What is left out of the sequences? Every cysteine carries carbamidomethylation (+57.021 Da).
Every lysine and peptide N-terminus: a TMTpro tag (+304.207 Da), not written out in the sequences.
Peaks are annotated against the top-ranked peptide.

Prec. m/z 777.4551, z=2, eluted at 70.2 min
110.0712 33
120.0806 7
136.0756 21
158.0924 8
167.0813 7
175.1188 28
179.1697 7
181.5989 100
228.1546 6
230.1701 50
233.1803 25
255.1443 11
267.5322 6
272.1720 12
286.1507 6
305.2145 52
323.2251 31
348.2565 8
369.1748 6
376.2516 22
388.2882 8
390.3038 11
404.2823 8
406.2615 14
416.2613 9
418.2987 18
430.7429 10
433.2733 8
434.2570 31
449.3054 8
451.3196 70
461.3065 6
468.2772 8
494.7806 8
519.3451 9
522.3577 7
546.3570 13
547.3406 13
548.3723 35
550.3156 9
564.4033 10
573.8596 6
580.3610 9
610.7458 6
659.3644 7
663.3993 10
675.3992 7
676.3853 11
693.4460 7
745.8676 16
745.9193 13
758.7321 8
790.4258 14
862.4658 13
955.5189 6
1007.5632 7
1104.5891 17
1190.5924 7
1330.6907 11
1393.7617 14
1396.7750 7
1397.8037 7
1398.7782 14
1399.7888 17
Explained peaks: y1 at 451.3196, y2 at 580.3610, y3 at 693.4460, y6 at 1007.5632, b1 at 434.2570, b2 at 547.3406, b3 at 676.3853, b4 at 790.4258, a1 at 406.2615, a2 at 519.3451, tag ion at 305.2145
Possible sequences:
  ELENALEK, 98%
Formula: C56[13C]14H118N12[15N]4O22
Precursor error: -0.1 ppm
Protein match: Porphobilinogen deaminase (Hmbs, P22907)
Position in protein: 80-87
Species: Mus musculus
Precursor neutral mass: 1552.896 Da

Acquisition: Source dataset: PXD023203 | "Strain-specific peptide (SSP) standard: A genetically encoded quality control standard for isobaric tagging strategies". The biological source of the sample is Mus musculus. Recorded for this sample: material: liver; mixed channels: liver from 8 mouse strains (129S1/SvImJ, A/J, C57BL/6J, CAST/EiJ, NOD/ShiLtJ, NZO/HlLtJ, PWK/PhJ, WSB/EiJ). Digest: trypsin. Spectra were recorded on Orbitrap Eclipse using HCD fragmentation.